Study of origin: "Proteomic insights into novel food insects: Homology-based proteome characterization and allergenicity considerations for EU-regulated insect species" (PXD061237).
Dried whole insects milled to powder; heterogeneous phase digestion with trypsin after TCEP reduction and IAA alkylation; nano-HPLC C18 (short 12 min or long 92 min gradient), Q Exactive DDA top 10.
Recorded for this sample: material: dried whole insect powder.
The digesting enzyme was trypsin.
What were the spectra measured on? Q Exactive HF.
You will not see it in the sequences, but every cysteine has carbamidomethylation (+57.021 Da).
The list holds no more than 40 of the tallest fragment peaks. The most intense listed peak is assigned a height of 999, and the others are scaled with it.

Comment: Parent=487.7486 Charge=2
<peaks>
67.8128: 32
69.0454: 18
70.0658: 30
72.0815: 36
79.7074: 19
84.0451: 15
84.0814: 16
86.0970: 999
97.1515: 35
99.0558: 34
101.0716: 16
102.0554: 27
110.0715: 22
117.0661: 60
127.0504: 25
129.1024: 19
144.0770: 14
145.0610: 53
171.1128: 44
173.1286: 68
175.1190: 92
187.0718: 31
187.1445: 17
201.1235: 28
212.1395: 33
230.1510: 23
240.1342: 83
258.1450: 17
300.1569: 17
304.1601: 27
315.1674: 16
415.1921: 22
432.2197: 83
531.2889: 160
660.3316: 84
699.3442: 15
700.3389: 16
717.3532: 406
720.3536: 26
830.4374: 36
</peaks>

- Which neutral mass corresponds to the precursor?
  In daltons, 973.483, from (m/z − 1.00728) × 2.

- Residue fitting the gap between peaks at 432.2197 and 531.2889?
  The gap comes to 99.0692. The residue that fits is valine (V), residue mass 99.0684.

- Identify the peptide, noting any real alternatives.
  #1 GSLGEVQER | confident

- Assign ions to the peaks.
  86.0970 [L/I immonium], 717.3532 [y6], 531.2889 [y4], 175.1190 [y1], 660.3316 [y5], 240.1342 [b3-H2O], 432.2197 [y3], 173.1286 [internal SL-CO], 117.0661 [a2], 145.0610 [b2], 171.1128 [internal LG], 830.4374 [y7], 72.0815 [V immonium], 187.0718 [internal GE], 201.1235 [internal SL], 304.1601 [y2], 102.0554 [E immonium], 127.0504 [b2-H2O], 230.1510 [a3], 415.1921 [y3-NH3], 300.1569 [internal LGE], 258.1450 [b3], 101.0716 [Q immonium], 315.1674 [b4], 699.3442 [y6-H2O], 84.0451 [E-H2O immonium]

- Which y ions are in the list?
  y1, y2, y3, y4, y5, y6 and y7.

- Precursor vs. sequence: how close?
  The theoretical m/z is 487.7487, which gives an error of -0.2 ppm.

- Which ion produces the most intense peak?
  m/z 86.0970 represents L/I immonium, namely the immonium ion of leucine or isoleucine.

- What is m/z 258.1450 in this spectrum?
  It is b3 at m/z 258.1450: the first 3 residues (GSL), charge 1+.